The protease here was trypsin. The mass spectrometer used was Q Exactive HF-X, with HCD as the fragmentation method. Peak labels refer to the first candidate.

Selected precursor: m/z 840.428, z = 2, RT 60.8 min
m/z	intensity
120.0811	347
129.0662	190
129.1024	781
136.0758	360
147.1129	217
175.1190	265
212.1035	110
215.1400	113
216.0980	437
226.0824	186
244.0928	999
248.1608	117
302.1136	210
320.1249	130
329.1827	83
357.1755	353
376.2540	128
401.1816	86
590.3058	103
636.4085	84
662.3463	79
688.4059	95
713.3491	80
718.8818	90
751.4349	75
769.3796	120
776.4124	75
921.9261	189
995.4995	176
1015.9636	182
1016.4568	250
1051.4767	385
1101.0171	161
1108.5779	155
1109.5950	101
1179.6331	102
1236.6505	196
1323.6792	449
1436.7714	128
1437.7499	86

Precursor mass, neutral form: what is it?
1678.841 Da, found by subtracting 1.00728 from the m/z and multiplying the difference by 2.

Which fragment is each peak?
{"y1": 147.1129, "y2": 248.1608, "y3": 376.2540, "y5": 636.4085, "y6": 751.4349, "y8": 995.4995, "y9": 1108.5779, "y10": 1179.6331, "y10++": 590.3058, "y11": 1236.6505, "y12": 1323.6792, "y12++": 662.3463, "y13": 1436.7714, "y13++": 718.8818, "b2": 244.0928, "b3": 357.1755, "y1-H2O": 129.1024, "b2-H2O": 226.0824, "a2": 216.0980, "a3": 329.1827, "int GA": 129.0662, "imm(F)": 120.0811}

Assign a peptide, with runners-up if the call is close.
1. NEISGALEDDFLKTK: 99%